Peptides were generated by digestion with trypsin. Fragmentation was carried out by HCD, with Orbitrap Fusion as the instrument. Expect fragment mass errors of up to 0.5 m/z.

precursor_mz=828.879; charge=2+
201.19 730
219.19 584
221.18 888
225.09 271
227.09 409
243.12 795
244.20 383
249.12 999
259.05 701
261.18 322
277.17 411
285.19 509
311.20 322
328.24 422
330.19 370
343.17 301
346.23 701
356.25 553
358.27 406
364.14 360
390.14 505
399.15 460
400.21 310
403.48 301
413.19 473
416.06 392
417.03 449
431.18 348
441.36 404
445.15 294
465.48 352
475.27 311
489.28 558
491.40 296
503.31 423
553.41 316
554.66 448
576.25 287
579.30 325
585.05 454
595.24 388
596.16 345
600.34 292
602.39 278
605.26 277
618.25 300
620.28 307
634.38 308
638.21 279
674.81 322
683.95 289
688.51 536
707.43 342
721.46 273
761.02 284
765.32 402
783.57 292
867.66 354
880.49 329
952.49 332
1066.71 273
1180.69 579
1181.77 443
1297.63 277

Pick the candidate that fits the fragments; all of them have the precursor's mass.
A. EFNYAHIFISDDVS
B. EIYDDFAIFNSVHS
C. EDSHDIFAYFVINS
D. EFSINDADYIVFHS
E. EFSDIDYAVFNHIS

D

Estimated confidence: 0.99
Peak identities:
ion	m/z
a2	249.12
y2	243.12
y10	1180.69
y4	489.28
y3	390.14
y10 isotope	1181.77
b2	277.17
y6	765.32
b3	364.14
y7	880.49
y5	602.39
y2-H2O	225.09